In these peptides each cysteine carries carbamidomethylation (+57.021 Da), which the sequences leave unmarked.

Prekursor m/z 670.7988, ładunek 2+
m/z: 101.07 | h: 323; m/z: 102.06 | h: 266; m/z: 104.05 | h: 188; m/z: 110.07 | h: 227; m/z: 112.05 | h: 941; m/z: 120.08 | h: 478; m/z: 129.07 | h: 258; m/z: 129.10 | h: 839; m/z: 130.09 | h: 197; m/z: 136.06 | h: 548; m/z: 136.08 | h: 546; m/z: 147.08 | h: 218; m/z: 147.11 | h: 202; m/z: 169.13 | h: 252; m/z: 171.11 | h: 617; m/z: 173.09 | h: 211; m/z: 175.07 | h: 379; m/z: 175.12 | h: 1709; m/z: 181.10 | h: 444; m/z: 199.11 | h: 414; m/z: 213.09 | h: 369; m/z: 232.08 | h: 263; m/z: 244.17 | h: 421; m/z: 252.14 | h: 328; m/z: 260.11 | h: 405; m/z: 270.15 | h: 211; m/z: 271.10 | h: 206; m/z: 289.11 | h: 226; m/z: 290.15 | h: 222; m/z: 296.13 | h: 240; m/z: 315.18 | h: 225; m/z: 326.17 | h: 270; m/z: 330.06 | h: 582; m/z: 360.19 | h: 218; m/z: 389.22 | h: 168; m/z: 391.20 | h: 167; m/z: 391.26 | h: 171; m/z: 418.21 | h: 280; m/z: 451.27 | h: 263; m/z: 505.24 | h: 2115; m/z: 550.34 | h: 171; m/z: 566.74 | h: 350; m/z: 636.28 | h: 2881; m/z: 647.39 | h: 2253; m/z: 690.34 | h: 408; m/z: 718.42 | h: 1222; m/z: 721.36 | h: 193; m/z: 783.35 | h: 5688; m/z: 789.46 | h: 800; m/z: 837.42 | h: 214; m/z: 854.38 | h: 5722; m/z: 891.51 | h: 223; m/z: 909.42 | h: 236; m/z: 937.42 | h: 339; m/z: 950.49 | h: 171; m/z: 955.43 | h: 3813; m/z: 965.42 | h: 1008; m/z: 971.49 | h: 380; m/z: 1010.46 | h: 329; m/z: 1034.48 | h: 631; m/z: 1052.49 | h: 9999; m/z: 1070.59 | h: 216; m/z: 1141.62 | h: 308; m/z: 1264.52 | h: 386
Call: SSNPTAFMSQDR
ID confidence: 99%
Mods: none | Elemental formula: C54H85N17O21S | Calculated monoisotopic mass: 1339.5827 Da | Explained intensity: 69% | Bonds covered: 10 of 11 | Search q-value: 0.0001 | Neutral mass: 1339.583 Da | Residues whose order the peaks leave open: none
Marked peaks: Q immonium (101.07), M immonium (104.05), F immonium (120.08), a2 (147.08), internal-PT-CO (171.11), internal-TA (173.09), b2 (175.07), y1 (175.12), internal-PT-H2O (181.10), internal-PT (199.11), internal-PTA-H2O (252.14), internal-PTA (270.15), b3-H2O (271.10), b3 (289.11), y2 (290.15), y3 (418.21), y4 (505.24), y5 (636.28), y6 (783.35), y7 (854.38), y8-H2O (937.42), y8 (955.43), y9-H2O (1034.48), y9 (1052.49)
Probable co-eluting peptide: ACNNQQAESDTAAPVYIR [z=3] - b2 (232.08), y3 (451.27), y4 (550.34), y5 (647.39), y6 (718.42), y7 (789.46)

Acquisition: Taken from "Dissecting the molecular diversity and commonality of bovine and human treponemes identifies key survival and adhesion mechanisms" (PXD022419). Experimental condition: organism: Treponema phagedenis; material: cell pellet. The sample was digested using trypsin. Recorded on Q Exactive.